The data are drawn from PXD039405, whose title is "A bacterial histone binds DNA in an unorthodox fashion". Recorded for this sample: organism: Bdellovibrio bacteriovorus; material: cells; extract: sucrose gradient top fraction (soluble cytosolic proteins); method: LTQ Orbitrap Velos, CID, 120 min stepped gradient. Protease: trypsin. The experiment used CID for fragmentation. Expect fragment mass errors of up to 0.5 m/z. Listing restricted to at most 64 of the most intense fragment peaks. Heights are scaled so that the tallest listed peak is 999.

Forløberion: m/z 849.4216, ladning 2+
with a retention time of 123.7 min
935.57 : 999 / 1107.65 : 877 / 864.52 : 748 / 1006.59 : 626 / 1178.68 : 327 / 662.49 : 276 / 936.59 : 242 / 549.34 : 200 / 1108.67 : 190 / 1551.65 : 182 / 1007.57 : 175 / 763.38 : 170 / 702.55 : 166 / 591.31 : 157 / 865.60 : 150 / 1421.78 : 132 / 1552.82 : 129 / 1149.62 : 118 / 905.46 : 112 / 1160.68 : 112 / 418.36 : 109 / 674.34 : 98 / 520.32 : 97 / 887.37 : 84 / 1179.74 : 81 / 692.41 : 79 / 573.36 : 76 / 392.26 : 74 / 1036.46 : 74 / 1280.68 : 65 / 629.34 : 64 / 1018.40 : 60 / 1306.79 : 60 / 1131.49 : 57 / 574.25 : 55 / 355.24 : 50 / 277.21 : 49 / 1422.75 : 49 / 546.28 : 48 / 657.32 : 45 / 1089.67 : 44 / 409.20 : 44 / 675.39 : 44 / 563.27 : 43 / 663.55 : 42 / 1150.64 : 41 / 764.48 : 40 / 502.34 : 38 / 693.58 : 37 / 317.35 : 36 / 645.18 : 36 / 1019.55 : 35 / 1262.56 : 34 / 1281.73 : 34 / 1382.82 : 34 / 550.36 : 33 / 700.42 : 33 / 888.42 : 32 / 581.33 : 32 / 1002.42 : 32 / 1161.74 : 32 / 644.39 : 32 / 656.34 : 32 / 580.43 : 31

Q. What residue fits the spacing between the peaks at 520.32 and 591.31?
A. Gap: 70.99 | Match: alanine (A) | Residue mass: 71.04

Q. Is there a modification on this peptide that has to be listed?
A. Nope.

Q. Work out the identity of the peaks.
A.
y3 +GIK	317.35
y4 +T	418.36
y5 +M	549.34
y6 +L	662.49
y8 +AM	864.52
y9 +A	935.57
y10 +A	1006.59
y11 +T	1107.65
y12 +A	1178.68
y13 +Q	1306.79
y14 +D	1421.78
b2 +FE	277.21
b3 +D	392.26
b4 +Q	520.32
b5 +A	591.31
b6 +T	692.41
b7 +A	763.38
b9 +AA	905.46
b10 +M	1036.46
b11 +L	1149.62
b12 +M	1280.68
b15 +TGI	1551.65
y6-H2O	644.39
y11-H2O	1089.67
y12-H2O	1160.68
y14-H2O²⁺	702.55
b4-H2O	502.34
b5-H2O	573.36
b6-H2O	674.34
b9-H2O	887.37
b10-H2O	1018.40
b11-H2O	1131.49
b12-H2O	1262.56
a5	563.27
y5 13C	550.36
y6 13C	663.55
b6 13C	693.58
b7 13C	764.48
y8 13C	865.60
y9 13C	936.59
y10 13C	1007.57
y11 13C	1108.67
b11 13C	1150.64
y12 13C	1179.74
b12 13C	1281.73
y14 13C	1422.75
b15 13C	1552.82

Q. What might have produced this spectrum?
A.
- FEDQATAAAMLMTGIK - 99%

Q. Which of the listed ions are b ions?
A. b2, b3, b4, b5, b6, b7, b9, b10, b11, b12 and b15.

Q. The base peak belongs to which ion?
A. m/z 935.57 is assigned as y9, that is, the last 9 residues (AAMLMTGIK), charge 1+.

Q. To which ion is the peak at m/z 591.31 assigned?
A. The annotation at m/z 591.31 is b5, which stands for the first 5 residues (FEDQA), charge 1+.